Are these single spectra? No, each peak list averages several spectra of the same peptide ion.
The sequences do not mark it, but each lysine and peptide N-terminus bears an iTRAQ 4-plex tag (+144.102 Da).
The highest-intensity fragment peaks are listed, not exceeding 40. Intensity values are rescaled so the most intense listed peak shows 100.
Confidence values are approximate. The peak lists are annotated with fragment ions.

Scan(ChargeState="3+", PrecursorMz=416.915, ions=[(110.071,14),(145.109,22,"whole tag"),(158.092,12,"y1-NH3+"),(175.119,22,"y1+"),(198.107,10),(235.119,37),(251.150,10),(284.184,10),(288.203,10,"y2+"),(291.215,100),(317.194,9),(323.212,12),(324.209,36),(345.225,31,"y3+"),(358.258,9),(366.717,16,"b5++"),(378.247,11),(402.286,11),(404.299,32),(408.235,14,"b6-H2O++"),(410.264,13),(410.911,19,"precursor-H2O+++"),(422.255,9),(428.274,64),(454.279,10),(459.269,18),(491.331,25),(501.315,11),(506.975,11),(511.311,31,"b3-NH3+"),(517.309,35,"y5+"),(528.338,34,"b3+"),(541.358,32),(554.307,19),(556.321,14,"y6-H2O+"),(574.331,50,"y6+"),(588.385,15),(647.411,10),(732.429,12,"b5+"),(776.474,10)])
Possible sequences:
#1 RLNFGTAGLR [99%]
Mods: only the fixed ones | Matched intensity: 37% | Bond coverage: 6 of 9 | Order not fixed by the main ion series: R1-N3, T6-A7

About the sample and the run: Organism: Plasmodium falciparum. How were the ions fragmented? By HCD.